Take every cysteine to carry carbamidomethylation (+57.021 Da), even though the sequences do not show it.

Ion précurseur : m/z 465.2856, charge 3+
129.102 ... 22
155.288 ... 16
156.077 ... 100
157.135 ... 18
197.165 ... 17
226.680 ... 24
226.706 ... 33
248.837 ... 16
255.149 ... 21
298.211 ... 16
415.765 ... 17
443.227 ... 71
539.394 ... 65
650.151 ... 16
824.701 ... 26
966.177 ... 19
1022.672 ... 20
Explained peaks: y1 at 156.077; y2 at 255.149; y4 at 443.227; b5 at 539.394; int(ILA) at 298.211
Proposed peptide: KILALLDALSTVH, probability 0.90
Modifications: none; Elemental formula: C64H112N16O18; Calculated monoisotopic mass: 1392.8341 Da; Precursor mass error: +0.7 ppm; Matched intensity: 53%; Bond coverage: 4 of 12; Protein match: Ribosome biogenesis protein BMS1 homolog (BMS1, Q14692); Location: 1206-1218; Precursor neutral mass: 1392.835 Da; Order taken from the database: K1-L5, L6-L9, S10-T11

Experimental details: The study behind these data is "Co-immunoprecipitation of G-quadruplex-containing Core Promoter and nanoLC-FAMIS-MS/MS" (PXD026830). The sample material stems from Homo sapiens. The study asks how G-quadruplex structures in core promoter DNA influence transcription by identifying nuclear proteins that bind a biotin-labeled G4-forming core promoter DNA. Pull-downs with HEK293T nuclear extract were done with or without the G4-stabilizing ligand TMPyP4 (20 µM). Conditions of this sample: strain: HEK293T; material: nuclear extract; extract: pull-down with biotinylated G4-containing core promoter DNA; treatment: vehicle (DMSO). The peptides come from proteins digested with trypsin. Fragmentation was carried out by HCD, with Orbitrap Exploris 480 as the instrument.